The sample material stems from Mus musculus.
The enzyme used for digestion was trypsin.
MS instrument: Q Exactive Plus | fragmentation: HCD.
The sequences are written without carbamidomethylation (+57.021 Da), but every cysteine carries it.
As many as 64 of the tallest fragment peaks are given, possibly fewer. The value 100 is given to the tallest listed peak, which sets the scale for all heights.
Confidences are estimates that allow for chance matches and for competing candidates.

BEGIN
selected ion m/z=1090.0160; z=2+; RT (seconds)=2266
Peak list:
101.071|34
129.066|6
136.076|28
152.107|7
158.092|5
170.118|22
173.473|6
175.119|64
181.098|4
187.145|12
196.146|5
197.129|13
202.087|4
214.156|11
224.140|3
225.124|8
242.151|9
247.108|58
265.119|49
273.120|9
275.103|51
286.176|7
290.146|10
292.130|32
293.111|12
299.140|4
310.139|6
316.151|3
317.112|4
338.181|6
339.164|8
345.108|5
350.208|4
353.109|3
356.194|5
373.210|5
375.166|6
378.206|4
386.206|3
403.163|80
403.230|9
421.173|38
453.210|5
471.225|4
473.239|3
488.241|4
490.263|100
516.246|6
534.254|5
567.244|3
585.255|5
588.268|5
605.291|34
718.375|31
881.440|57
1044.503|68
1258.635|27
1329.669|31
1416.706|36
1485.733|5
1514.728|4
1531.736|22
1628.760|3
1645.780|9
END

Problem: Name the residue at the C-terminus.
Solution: Arginine [R].

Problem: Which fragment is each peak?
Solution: 101.071: immonium Q; 136.076: immonium Y; 158.092: y(1)-NH3+; 175.119: y(1)+; 214.156: internal QL-CO; 242.151: internal QL; 265.119: a(2)+; 273.120: y(2)-NH3+; 275.103: b(2)-H2O+; 286.176: internal AK(+86.04); 290.146: y(2)+; 292.130: internal YQ; 293.111: b(2)+; 316.151: internal LDS; 317.112: internal NDS; 350.208: internal K(+86.04)Y-CO; 356.194: internal QLN; 373.210: internal SAK(+86.04); 378.206: internal K(+86.04)Y; 386.206: y(3)-NH3+; 403.163: b(3)-H2O+; 403.230: y(3)+; 421.173: b(3)+; 473.239: y(4)-NH3+; 490.263: y(4)+; 516.246: b(4)-H2O+; 534.254: b(4)+; 588.268: y(5)-NH3+; 605.291: y(5)+; 718.375: y(6)+; 881.440: y(7)+; 1044.503: y(8)+; 1258.635: y(9)+; 1329.669: y(10)+; 1416.706: y(11)+; 1531.736: y(12)+; 1628.760: y(13)-NH3+; 1645.780: y(13)+

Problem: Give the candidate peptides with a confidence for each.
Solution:
  EYQLNDSAK(+86.04)YYLDSLDR (0.90)

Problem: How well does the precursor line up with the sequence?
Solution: The deviation from the calculated m/z of 1090.0131 is +2.6 ppm.

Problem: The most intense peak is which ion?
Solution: At m/z 490.263: y(4)+, corresponding to the last 4 residues (SLDR), charge 1+.

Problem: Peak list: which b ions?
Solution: b2, b3 and b4.